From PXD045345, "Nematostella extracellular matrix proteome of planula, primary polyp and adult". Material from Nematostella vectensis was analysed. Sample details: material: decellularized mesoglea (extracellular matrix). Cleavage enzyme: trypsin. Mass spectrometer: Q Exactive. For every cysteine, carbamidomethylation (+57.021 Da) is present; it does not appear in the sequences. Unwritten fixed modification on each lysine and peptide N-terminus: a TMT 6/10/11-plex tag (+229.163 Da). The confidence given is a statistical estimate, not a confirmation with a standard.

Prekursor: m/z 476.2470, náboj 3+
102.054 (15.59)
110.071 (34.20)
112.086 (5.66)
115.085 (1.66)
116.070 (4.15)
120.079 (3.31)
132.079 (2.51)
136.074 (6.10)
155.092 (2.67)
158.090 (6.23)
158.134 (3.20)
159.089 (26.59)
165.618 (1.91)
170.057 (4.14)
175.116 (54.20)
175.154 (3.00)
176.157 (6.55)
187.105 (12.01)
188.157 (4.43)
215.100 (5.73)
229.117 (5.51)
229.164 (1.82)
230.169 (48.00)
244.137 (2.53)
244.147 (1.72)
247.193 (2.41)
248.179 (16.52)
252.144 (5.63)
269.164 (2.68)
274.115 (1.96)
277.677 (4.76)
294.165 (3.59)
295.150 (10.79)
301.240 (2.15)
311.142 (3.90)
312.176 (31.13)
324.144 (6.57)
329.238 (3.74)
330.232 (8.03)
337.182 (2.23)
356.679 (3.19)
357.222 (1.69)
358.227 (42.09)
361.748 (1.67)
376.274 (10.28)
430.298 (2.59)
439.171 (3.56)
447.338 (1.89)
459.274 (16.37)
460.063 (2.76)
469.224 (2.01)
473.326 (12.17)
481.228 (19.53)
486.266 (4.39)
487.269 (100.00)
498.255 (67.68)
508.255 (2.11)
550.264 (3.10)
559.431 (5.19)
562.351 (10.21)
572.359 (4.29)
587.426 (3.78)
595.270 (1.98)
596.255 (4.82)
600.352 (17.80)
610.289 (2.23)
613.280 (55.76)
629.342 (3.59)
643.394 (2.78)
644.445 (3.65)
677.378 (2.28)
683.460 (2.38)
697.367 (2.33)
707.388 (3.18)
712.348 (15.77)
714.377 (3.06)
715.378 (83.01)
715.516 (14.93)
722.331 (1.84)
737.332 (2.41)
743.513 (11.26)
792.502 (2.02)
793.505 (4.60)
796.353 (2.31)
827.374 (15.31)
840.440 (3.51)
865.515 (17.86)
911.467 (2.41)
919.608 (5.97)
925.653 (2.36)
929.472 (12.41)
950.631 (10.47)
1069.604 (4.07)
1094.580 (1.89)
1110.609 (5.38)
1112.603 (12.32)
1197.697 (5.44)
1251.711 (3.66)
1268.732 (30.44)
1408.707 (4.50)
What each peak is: y(1) at 175.12; y(2) at 312.18; y(3) at 498.26; y(4) at 613.28; y(5) at 712.35; y(5)²⁺ at 356.68; y(6) at 827.37; b(1) at 358.23; b(2) at 487.27; b(3) at 600.35; b(4) at 715.38; b(6) at 929.47; y(1)-NH3 at 158.09; y(2)-H2O at 294.17; y(2)-NH3 at 295.15; y(3)-NH3 at 481.23; y(4)-H2O at 595.27; y(4)-NH3 at 596.26; b(4)-H2O at 697.37; b(6)-H2O at 911.47; a(1) at 330.23; a(2) at 459.27; a(3) at 572.36; DV-CO internal at 187.11; DV internal at 215.10; LD internal at 229.12; WH internal at 324.14; DWH internal at 439.17; imm(E) at 102.05; imm(H) at 110.07; imm(R-NH3) at 112.09; imm(W) at 159.09; tag ion at 230.17
Interpretation: QELDVDWHR [very high, 99%]
Modified residues: only the fixed ones | Molecular formula: C60[13C]4H96N17[15N]O19 | Monoisotopic mass: 1425.7204 Da | Cleavages seen: 8 of 8 | Taxon: Nematostella vectensis | Order taken from the database: none